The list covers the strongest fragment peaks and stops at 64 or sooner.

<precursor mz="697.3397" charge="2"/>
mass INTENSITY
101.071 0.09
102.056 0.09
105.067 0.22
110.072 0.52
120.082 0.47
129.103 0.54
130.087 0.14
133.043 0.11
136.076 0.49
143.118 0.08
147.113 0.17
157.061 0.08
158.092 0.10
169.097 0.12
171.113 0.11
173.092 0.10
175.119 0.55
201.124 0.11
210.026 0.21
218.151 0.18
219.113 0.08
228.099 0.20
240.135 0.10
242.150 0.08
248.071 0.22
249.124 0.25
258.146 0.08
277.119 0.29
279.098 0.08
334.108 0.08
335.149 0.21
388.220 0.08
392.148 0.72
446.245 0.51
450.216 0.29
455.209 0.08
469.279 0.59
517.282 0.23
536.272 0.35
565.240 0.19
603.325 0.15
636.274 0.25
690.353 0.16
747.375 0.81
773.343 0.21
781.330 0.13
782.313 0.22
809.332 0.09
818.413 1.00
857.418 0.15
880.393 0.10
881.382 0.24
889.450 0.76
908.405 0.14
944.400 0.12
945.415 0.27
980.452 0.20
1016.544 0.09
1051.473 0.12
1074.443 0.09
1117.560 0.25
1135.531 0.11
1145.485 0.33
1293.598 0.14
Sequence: FEDLAAGSGAASAAR [99%]
Precursor mass error: +1.1 ppm; Share of listed intensity explained: 38%; Bond coverage: 8 of 14; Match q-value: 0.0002; Protein match: Aminoglycoside/hydroxyurea antibiotic resistance kinase (SRIMR7_10740, A0ABY3YZ92); Species: Streptomyces rimosus; Order taken from the database: F1-E2, G9-A14
Interpreted peaks: y10 at 818.413, y9 at 747.375, y11 at 889.450, b3 at 392.148, y1 at 175.119, immonium F at 120.082, b2 at 277.119, a2 at 249.124, y13 at 1117.560, b8-H2O at 773.343, y8 at 690.353, y7 at 603.325, y1-NH3 at 158.092, immonium E at 102.056

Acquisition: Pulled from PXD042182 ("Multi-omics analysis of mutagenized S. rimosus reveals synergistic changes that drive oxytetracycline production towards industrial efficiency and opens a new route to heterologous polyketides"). In terms of species, the sample is from Streptomyces rimosus subsp. rimosus. Sample conditions: material: cells. Digested with trypsin. The experiment used Q Exactive HF as its mass spectrometer. Charge deconvolution was applied to those fragments whose charge was readable.